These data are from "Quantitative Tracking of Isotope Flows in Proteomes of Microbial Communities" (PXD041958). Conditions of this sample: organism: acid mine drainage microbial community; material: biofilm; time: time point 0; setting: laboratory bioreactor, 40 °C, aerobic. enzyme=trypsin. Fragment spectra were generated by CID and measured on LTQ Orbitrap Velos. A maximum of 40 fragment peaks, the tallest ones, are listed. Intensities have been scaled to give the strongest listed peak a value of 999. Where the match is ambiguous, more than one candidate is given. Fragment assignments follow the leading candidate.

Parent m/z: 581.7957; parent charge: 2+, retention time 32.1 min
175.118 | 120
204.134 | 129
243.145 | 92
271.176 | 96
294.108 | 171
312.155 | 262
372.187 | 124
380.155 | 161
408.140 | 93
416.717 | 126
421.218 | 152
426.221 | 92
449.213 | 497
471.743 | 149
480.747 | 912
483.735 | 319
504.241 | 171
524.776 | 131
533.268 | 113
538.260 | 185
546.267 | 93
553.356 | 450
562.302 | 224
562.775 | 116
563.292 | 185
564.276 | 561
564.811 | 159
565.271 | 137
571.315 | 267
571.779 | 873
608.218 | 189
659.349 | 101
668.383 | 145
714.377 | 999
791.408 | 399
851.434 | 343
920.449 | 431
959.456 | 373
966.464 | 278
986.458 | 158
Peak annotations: 791.408 (y8), 920.449 (y9 +E), 524.776 (y10++ +K), 243.145 (b2 +NK), 372.187 (b3 +E)
Suggested sequence: NKEGANIAMSK
Certainty: fairly high
Modifications: none
Chemical formula: C47H83N15O17S
Precursor mass error: -3.7 ppm
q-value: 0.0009
Stretches of unproven order: G4-K11